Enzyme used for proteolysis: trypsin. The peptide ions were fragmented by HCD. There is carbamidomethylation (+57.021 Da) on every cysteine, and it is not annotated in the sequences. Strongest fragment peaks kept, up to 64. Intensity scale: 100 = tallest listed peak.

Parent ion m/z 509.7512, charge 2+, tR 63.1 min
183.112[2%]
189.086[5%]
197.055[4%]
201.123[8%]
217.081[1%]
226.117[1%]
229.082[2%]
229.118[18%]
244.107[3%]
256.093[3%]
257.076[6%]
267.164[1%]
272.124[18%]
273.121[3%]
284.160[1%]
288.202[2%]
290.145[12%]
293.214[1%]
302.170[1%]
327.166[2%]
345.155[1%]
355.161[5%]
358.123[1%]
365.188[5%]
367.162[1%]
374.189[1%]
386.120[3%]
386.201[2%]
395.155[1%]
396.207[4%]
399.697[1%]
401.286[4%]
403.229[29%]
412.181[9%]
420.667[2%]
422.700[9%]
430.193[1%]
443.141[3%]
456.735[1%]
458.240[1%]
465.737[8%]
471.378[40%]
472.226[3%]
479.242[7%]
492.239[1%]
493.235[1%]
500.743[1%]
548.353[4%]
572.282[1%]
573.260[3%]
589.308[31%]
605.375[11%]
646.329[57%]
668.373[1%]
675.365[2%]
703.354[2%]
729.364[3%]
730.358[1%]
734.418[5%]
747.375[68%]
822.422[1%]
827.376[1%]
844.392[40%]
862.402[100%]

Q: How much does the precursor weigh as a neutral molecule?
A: 1017.488 Da, found by subtracting 1.00728 from the m/z and multiplying the difference by 2.

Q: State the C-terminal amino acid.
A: Arginine, R.

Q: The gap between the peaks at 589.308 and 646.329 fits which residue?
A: Taking the difference yields 57.021, in agreement with glycine (G), residue mass 57.021.

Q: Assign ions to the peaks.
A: 290.145 y2 | 403.229 y3 | 589.308 y4 | 646.329 y5 | 747.375 y6 | 374.189 y6^2 | 862.402 y7 | 272.124 b2 | 430.193 b4 | 273.121 y2-17 | 386.201 y3-17 | 572.282 y4-17 | 365.188 y6-18^2 | 422.700 y7-18^2 | 355.161 b3-18 | 412.181 b4-18 | 500.743 parent-18^2 | 189.086 internal DT-28 | 201.123 internal LD-28 | 217.081 internal DT | 229.118 internal LD | 244.107 internal GW | 345.155 internal TGW | 458.240 internal TGWL

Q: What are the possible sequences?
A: (carb)-IDTGWLDR, high

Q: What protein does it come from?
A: Acetyl-CoA carboxylase 1 (ACACA, Q13085), residues 608 to 615.